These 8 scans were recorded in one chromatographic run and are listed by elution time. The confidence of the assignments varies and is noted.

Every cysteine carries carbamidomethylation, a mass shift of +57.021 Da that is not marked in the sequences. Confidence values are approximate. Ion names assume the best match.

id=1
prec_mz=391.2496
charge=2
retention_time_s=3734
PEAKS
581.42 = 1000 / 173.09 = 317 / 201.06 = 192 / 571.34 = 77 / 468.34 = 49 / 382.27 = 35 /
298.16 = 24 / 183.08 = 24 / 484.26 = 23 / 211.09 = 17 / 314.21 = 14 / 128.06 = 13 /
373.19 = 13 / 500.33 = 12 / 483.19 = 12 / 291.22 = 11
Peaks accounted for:
468.34 → y4
581.42 → y5 +I
201.06 → b2 +SI
183.08 → b2-H2O
173.09 → a2
382.27 → precursor-H2O++
First choice: SIIELAK(+8)
Chance of being right: 65%
Measured neutral mass: 780.485 Da

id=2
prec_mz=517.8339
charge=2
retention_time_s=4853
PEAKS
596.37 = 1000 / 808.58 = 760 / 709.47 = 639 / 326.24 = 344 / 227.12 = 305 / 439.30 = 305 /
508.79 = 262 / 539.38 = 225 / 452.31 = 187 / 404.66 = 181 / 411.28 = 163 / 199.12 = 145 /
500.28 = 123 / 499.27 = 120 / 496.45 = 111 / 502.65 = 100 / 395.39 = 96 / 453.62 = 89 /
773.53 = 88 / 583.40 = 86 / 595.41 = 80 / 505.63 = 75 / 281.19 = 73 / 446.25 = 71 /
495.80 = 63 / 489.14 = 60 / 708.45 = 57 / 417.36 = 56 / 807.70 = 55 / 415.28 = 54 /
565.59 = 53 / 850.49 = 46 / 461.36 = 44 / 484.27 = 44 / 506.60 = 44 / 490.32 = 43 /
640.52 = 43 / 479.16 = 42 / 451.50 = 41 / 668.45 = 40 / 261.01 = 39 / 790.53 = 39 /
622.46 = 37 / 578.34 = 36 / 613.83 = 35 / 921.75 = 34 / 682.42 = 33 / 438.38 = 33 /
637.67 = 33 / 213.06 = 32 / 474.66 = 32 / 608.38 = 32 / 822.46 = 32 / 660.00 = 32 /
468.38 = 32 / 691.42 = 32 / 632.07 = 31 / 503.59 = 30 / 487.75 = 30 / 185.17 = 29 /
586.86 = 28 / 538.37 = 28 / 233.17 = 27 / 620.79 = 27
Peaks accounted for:
185.17 → y1 +R(+10)
395.39 → y3 +PI
452.31 → y4 +G
539.38 → y5 +S
596.37 → y6 +G
709.47 → y7 +L
808.58 → y8 +V
404.66 → y8++
461.36 → y9++ +L
227.12 → b2 +IL
326.24 → b3 +V
439.30 → b4 +L
496.45 → b5 +G
583.40 → b6 +S
640.52 → b7 +G
850.49 → b9 +PI
281.19 → y2-NH3
578.34 → y6-H2O
691.42 → y7-H2O
790.53 → y8-H2O
622.46 → b7-H2O
199.12 → a2
411.28 → a4
468.38 → a5
508.79 → precursor-H2O++
First choice: ILVLGSGPIR(+10)
Chance of being right: 99%
Calculated mass: 1033.6523 Da
Measured neutral mass: 1033.653 Da

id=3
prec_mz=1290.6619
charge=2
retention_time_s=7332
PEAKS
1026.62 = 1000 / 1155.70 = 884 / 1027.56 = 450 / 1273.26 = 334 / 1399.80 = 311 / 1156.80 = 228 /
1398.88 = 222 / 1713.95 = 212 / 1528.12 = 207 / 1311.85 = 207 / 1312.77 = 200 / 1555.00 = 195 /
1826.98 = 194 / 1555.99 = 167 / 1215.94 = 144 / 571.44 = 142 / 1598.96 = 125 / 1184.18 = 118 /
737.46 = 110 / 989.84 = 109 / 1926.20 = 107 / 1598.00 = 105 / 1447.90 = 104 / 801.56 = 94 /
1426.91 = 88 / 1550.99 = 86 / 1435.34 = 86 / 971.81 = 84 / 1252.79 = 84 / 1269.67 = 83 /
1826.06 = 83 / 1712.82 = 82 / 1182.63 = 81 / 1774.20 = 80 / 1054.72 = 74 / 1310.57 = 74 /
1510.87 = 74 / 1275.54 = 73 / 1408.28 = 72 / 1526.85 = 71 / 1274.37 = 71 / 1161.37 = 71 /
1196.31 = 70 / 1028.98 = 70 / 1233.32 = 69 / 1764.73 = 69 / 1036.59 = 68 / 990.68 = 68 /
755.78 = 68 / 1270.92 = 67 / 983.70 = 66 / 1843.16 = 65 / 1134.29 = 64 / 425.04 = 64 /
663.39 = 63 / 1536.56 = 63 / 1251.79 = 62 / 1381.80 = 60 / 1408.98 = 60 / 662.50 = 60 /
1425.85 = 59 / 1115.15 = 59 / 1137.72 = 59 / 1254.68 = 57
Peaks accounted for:
571.44 → y4
801.56 → y6 +TE
1026.62 → y8 +PQ
1155.70 → y9 +E
1254.68 → y10 +V
1311.85 → y11 +G
1398.88 → y12 +S
1526.85 → y13 +Q
1598.00 → y14 +A
1712.82 → y15 +D
1826.06 → y16 +L
983.70 → b10
1054.72 → b11 +A
1269.67 → b13 +QS
1425.85 → b15 +GV
1555.00 → b16 +E
1137.72 → y9-H2O
1381.80 → y12-NH3
737.46 → b8-H2O
1036.59 → b11-H2O
1251.79 → b13-H2O
1252.79 → b13-NH3
1408.98 → b15-NH3
1027.56 → y8 isotope
1156.80 → y9 isotope
1312.77 → y11 isotope
1555.99 → b16 isotope
1598.96 → y14 isotope
First choice: VLDGAVTVLDAQSGVEPQTETVWR(+10)
Chance of being right: 99%
Calculated mass: 2579.3107 Da
Measured neutral mass: 2579.309 Da

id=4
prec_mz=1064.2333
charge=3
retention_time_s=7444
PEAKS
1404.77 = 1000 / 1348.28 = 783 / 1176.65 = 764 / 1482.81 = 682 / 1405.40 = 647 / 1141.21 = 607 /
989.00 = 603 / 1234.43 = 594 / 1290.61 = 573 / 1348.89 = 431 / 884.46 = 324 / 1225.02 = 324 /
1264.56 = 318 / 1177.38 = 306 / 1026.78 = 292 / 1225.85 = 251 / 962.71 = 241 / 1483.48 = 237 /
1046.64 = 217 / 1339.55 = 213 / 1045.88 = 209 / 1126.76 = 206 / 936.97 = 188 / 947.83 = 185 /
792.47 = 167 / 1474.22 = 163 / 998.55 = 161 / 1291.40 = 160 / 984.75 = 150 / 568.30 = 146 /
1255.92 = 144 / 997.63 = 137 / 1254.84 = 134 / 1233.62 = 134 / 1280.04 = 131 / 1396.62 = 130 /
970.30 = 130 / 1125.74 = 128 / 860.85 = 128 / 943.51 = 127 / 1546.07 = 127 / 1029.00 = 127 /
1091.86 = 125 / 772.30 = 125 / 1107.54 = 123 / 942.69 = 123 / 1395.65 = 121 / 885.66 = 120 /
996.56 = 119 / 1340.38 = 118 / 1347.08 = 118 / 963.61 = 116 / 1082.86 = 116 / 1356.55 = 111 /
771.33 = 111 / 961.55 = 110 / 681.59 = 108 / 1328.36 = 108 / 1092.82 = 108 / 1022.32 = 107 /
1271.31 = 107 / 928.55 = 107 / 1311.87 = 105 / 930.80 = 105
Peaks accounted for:
1311.87 → y11
1141.21 → y19++
1176.65 → y20++ +A
1234.43 → y21++ +D
1290.61 → y22++ +I
1348.28 → y23++ +D
1404.77 → y24++ +L
936.97 → y24+++
1482.81 → y26++ +GV
997.63 → b18++
First choice: IIGVLDIDAPITDR(+10)FDDNDK(+8)EHLEAIVK(+8)
Chance of being right: 90%
Calculated mass: 3189.6768 Da
Measured neutral mass: 3189.678 Da

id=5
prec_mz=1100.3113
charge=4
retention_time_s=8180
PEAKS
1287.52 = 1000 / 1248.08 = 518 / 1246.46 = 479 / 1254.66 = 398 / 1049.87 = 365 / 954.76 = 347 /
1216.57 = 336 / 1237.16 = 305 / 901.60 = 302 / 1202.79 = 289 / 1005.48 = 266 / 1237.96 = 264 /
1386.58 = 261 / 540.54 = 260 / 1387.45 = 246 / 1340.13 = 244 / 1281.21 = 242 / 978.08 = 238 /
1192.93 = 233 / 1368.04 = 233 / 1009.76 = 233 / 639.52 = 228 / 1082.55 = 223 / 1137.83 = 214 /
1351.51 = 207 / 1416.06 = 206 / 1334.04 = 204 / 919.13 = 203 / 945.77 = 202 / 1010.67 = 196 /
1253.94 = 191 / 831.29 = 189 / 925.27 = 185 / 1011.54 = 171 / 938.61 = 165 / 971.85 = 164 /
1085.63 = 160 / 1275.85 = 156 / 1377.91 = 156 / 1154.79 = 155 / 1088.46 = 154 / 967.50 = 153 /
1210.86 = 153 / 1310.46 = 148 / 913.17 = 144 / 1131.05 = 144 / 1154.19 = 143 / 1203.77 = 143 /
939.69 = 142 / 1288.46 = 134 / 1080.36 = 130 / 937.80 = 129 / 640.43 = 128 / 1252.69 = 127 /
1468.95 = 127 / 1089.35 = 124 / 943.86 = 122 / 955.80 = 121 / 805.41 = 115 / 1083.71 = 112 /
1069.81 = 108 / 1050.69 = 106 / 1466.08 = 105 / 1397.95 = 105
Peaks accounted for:
540.54 → y5
639.52 → y6 +V
938.61 → y9 +DAL
1009.76 → y10 +A
1137.83 → y11 +Q
1252.69 → y12 +D
1468.95 → y14 +TD
954.76 → y19++
1202.79 → b20++
1246.46 → b21++ +S
1351.51 → b23++ +PL
901.60 → b23+++
1466.08 → b26++ +AGT
1049.87 → b28+++ +TD
1216.57 → b33+++
First choice: R(+10)PSEEELQDLK(+8)DR(+10)YEFIGGLSPLAGTTDDQADALVSALNK(+8)
Chance of being right: 90%
Calculated mass: 4397.2112 Da
Measured neutral mass: 4397.216 Da

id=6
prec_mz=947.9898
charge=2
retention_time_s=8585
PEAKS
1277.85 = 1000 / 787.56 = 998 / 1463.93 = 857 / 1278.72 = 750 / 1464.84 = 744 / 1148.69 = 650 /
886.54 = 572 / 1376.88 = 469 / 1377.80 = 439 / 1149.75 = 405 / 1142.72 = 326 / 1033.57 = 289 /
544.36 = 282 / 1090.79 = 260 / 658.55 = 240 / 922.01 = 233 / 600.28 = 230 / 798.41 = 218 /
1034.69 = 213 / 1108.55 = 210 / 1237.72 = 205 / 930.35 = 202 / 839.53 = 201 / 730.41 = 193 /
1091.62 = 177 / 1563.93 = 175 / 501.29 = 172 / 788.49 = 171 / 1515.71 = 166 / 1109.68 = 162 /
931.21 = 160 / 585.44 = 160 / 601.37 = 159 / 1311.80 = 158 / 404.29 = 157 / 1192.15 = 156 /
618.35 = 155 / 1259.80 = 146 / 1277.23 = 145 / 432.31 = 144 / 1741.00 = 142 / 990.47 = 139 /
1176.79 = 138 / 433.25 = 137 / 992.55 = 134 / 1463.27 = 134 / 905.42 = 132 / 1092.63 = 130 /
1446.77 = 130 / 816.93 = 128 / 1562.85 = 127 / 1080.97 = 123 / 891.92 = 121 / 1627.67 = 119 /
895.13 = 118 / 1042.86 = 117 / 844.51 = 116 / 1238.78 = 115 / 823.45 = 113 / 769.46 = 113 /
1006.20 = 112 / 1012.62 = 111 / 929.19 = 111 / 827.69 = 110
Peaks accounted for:
544.36 → y4
658.55 → y5 +N
787.56 → y6 +E
886.54 → y7 +V
1033.57 → y8 +F
1148.69 → y9 +D
1277.85 → y10 +E
1376.88 → y11 +V
1463.93 → y12 +S
1562.85 → y13 +V
432.31 → b4
618.35 → b6 +SV
1108.55 → b10
1237.72 → b11 +E
1741.00 → b15
769.46 → y6-H2O
1259.80 → y10-H2O
1446.77 → y12-NH3
501.29 → b5-H2O
600.28 → b6-H2O
730.41 → b7-NH3
844.51 → b8-H2O
992.55 → b9-NH3
404.29 → a4
788.49 → y6 isotope
1034.69 → y8 isotope
1109.68 → b10 isotope
1149.75 → y9 isotope
1238.78 → b11 isotope
1278.72 → y10 isotope
1377.80 → y11 isotope
1464.84 → y12 isotope
First choice: FANVSVEDFVENYIIK(+8)
Chance of being right: 99%
Calculated mass: 1893.9604 Da
Measured neutral mass: 1893.965 Da

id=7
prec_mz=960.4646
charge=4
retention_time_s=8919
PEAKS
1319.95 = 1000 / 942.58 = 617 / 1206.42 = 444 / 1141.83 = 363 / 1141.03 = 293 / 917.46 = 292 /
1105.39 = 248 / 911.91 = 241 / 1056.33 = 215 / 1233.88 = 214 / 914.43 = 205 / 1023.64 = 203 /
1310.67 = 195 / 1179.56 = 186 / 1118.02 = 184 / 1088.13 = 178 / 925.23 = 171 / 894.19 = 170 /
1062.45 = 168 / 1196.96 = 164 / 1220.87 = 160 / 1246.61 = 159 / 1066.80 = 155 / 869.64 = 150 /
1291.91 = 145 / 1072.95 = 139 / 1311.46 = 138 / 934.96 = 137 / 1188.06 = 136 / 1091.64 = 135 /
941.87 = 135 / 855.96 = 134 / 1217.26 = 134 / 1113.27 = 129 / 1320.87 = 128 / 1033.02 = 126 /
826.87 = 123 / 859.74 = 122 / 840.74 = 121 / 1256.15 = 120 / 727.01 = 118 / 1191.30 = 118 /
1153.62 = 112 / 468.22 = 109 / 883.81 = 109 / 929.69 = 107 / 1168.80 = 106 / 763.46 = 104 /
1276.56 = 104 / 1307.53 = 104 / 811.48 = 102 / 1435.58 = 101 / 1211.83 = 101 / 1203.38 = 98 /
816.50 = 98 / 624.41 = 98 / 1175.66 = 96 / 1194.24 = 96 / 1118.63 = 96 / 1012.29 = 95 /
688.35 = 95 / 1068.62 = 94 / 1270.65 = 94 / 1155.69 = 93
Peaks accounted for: -
First choice: no confident match
Measured neutral mass: 3837.829 Da

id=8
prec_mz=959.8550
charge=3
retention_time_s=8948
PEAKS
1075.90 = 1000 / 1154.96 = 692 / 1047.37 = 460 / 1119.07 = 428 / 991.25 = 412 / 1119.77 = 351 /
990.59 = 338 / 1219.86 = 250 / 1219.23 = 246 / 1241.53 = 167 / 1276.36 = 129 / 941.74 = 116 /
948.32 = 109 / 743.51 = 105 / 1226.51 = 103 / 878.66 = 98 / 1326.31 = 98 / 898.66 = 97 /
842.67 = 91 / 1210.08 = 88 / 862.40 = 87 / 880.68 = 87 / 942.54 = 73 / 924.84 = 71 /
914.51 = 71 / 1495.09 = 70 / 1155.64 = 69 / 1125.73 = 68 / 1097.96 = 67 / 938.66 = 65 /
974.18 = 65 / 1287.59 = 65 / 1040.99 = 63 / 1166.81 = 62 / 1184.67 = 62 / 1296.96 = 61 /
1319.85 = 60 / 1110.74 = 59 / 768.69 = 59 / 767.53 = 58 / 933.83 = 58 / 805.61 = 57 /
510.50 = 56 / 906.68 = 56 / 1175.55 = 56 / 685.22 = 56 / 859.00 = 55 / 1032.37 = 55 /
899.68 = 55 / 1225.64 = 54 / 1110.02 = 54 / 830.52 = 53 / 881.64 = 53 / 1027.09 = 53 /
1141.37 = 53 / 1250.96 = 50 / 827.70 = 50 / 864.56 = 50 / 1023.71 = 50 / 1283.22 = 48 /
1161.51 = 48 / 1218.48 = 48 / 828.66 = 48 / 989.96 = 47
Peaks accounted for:
743.51 → y6
842.67 → y7 +V
1241.53 → y10 +HFD
906.68 → y16++
990.59 → y18++ +AP
1047.37 → y19++ +I
1075.90 → y20++ +G
1119.07 → y21++ +S
1154.96 → y22++ +A
1219.23 → y23++ +E
1326.31 → y25++ +TI
898.66 → b9
1250.96 → b13
767.53 → b8-H2O
880.68 → b9-H2O
941.74 → a10
862.40 → y15-H2O++ or y15-NH3++
878.66 → b18-H2O++ or y25-H2O+++
881.64 → b9-H2O isotope
899.68 → b9 isotope
First choice: ILTIEASGIAPAIMAALHFDVPCLFAK(+8)
Chance of being right: 90%
Calculated mass: 2876.5424 Da
Measured neutral mass: 2876.543 Da

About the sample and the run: Species sampled: Staphylococcus aureus subsp. aureus str. Newman. Digested with trypsin. For these spectra the fragmentation method was CID. The fragment scans are low resolution (about ±0.5 m/z).